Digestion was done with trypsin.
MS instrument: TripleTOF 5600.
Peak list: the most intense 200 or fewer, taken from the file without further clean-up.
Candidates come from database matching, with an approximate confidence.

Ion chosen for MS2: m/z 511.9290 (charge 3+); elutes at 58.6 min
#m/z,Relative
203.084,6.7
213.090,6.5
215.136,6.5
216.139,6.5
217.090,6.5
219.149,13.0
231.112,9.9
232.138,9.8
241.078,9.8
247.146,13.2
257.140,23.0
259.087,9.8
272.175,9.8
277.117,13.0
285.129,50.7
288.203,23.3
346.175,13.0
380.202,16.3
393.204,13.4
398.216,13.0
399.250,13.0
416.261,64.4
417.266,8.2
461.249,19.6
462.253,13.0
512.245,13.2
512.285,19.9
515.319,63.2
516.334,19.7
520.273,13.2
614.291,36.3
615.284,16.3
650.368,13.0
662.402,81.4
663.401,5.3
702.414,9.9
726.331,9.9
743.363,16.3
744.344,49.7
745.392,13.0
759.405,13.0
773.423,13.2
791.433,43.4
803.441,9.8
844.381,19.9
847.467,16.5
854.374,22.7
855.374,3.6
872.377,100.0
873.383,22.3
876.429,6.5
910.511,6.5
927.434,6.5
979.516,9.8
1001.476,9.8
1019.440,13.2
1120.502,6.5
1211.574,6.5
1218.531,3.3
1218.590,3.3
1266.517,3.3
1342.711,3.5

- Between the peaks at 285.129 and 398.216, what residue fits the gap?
  It works out to 113.087, which fits leucine or isoleucine (L/I) (residue mass 113.084).

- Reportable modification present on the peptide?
  None to report.

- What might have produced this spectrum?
  HFLSEEEFVQLR
Probability correct: 99%
Alternatives: none

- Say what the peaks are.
  288.203 (y2 +LR), 416.261 (y3 +Q), 515.319 (y4 +V), 662.402 (y5 +F), 791.433 (y6 +E), 285.129 (b2 +HF), 398.216 (b3 +L), 614.291 (b5 +SE), 872.377 (b7 +EE), 1019.440 (b8 +F), 773.423 (y6-H2O), 380.202 (b3-H2O), 854.374 (b7-H2O), 615.284 (b10-NH3^2), 257.140 (a2), 844.381 (a7), 277.117 (int EF), 417.266 (y3+i), 663.401 (y5+i), 855.374 (b7-H2O+i), 873.383 (b7+i)

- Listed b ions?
  b2, b3, b5, b7 and b8.

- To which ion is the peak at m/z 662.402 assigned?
  m/z 662.402 represents y5, namely the last 5 residues (FVQLR), charge 1+.

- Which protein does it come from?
  Pre-mRNA-processing factor 39 (GSONMT00029585001, A0A060WZK4), residues 397 to 408; it is shared, with other genes numbering 3.